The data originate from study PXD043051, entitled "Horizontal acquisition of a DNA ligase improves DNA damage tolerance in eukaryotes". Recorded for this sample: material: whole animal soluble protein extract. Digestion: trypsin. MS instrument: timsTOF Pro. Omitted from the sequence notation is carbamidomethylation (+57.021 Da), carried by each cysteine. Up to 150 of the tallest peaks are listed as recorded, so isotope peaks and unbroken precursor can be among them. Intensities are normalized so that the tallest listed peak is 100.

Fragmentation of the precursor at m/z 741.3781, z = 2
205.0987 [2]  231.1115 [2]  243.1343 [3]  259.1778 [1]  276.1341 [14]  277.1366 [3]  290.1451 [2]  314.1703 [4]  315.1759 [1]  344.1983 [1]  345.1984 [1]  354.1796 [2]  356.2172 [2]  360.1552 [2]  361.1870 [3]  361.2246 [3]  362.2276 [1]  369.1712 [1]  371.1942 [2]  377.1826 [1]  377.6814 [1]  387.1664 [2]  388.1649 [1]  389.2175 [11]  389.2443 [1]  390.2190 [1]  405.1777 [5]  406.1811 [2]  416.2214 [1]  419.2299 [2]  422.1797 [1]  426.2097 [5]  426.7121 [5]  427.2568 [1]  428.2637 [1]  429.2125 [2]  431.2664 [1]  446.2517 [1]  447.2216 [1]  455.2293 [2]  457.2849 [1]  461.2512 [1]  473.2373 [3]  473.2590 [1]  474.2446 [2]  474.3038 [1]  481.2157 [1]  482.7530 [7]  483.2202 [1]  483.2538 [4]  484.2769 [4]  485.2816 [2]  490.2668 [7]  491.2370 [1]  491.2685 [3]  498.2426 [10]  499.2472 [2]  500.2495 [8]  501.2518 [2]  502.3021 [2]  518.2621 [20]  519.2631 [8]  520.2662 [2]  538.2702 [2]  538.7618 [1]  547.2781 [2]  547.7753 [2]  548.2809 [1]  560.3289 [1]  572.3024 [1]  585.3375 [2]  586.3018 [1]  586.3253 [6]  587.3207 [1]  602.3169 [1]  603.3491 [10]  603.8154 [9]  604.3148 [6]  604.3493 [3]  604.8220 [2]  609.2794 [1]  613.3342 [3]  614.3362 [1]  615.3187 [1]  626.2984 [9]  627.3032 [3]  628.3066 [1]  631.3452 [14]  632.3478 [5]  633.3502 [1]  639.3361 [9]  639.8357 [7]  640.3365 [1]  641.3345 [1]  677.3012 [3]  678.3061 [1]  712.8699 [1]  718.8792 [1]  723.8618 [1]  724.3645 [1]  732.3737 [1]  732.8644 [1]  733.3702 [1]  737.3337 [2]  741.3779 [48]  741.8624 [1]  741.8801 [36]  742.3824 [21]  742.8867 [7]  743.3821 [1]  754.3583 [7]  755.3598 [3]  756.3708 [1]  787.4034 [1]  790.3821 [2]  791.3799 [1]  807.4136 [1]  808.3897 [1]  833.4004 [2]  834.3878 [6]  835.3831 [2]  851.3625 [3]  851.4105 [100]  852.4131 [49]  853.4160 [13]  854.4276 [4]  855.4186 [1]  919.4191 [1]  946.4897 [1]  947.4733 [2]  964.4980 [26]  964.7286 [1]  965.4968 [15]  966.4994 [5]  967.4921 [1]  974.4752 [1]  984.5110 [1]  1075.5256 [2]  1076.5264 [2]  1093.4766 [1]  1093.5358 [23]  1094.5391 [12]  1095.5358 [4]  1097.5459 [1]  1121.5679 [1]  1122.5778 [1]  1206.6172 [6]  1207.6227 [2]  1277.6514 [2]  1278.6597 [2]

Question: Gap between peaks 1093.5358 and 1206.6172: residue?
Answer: Difference 113.0814, in line with leucine or isoleucine (L/I) (residue mass 113.0841).

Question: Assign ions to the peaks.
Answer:
- 205.0987: b2
- 243.1343: int(LE)
- 276.1341: b3
- 277.1366: b3+i
- 290.1451: y2
- 314.1703: int(ALE)
- 315.1759: int(ALE)+i
- 354.1796: int(PQQ)
- 356.2172: int(LEL)
- 361.1870: y3
- 361.2246: a4
- 362.2276: a4+i
- 369.1712: y6-17^2
- 377.6814: y6^2
- 389.2175: b4
- 390.2190: b4+i
- 426.2097: y7^2
- 426.7121: y7^2+i
- 427.2568: int(ALEL)
- 481.2157: y4-17
- 482.7530: y8^2
- 483.2538: y8^2+i
- 490.2668: a5
- 491.2370: int(PQQH)
- 491.2685: a5+i
- 498.2426: y4
- 499.2472: y4+i
- 500.2495: b5-18
- 501.2518: b5-18+i
- 518.2621: b5
- 519.2631: b5+i
- 520.2662: b5+2i
- 538.2702: y9-18^2
- 538.7618: y9-17^2
- 547.2781: y9^2
- 547.7753: y9^2+i
- 548.2809: y9^2+2i
- 603.3491: a6
- 603.8154: y10^2
- 604.3148: y10^2+i
- 604.3493: a6+i
- 604.8220: y10^2+2i
- 609.2794: y5-17
- 613.3342: b6-18
- 614.3362: b6-18+i
- 626.2984: y5
- 627.3032: y5+i
- 628.3066: y5+2i
- 631.3452: b6
- 632.3478: b6+i
- 633.3502: b6+2i
- 639.3361: y11^2
- 639.8357: y11^2+i
- 640.3365: y11^2+2i
- 677.3012: int(PQQHAD)
- 678.3061: int(PQQHAD)+i
- 712.8699: y12^2
- 732.3737: prec-18^2
- 732.8644: prec-17^2
- 733.3702: prec-17^2+i
- 737.3337: y6-17
- 741.3779: prec^2
- 741.8801: prec^2+i
- 742.3824: prec^2+2i
- 742.8867: prec^2+3i
- 754.3583: y6
- 755.3598: y6+i
- 833.4004: y7-18
- 834.3878: y7-17
- 851.4105: y7
- 852.4131: y7+i
- 853.4160: y7+2i
- 946.4897: y8-18
- 947.4733: y8-17
- 964.4980: y8
- 965.4968: y8+i
- 966.4994: y8+2i
- 984.5110: b9
- 1075.5256: y9-18
- 1076.5264: y9-18+i
- 1093.5358: y9
- 1094.5391: y9+i
- 1095.5358: y9+2i
- 1121.5679: b10
- 1122.5778: b10+i
- 1206.6172: y10
- 1207.6227: y10+i
- 1277.6514: y11
- 1278.6597: y11+i

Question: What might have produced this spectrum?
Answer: GFALELPQQHADR (prob. 0.99)

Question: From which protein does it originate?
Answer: Hsp82 (B3G402), residues 669 to 681; number of other genes with the same peptide: 11.

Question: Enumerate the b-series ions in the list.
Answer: b2, b3, b4, b5, b6, b9 and b10.